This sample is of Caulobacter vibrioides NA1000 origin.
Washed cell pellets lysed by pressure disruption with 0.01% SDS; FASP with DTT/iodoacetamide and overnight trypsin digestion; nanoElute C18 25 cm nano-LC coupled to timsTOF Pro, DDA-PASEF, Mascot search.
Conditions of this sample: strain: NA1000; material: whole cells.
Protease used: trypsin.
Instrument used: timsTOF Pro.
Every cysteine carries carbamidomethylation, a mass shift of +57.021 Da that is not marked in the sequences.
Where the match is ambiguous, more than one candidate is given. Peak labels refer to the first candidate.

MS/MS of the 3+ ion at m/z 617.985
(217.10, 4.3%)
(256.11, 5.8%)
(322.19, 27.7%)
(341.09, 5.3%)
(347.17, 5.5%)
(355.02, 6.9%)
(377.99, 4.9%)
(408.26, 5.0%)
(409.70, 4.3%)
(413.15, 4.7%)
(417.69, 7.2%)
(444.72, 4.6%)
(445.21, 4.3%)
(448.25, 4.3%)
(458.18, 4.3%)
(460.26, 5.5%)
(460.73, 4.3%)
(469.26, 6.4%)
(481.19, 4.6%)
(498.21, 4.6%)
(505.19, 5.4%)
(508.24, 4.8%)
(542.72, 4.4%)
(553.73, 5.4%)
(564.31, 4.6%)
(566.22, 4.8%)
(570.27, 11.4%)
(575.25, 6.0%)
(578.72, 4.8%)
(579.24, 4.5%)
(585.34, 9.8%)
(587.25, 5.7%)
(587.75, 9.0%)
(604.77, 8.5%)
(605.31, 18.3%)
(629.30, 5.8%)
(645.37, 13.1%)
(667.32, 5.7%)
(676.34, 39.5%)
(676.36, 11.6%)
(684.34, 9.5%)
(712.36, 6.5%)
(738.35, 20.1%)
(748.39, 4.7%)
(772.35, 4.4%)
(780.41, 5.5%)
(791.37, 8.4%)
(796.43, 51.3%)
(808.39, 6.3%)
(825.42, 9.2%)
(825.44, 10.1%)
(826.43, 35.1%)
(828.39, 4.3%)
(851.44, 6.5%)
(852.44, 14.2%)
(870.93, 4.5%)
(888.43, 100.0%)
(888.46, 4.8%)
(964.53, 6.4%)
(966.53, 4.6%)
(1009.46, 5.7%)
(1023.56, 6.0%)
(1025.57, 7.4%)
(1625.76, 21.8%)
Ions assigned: 322.19 = y2 +FR, 605.31 = y5 +PAD, 676.34 = y6 +A, 791.37 = y7 +D, 888.43 = y8 +P, 444.72 = y8++, 712.36 = y13++, 1625.76 = y15 +SD, 585.34 = b5, 796.43 = b7 +PN, 964.53 = b9 +PA
Candidates: {"LISDRPNPAPDAPADFR": "99%"}
Modified residues: none | Chemical formula: C81H126N24O26 | Monoisotopic mass: 1850.9275 Da | Share of listed intensity explained: 44% | Cleavages seen: 9 of 16 | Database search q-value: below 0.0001 | Species: Caulobacter vibrioides | Residues the ladder does not order: S3-D4, P6-N7, P8-A9, P13-D15, F16-R17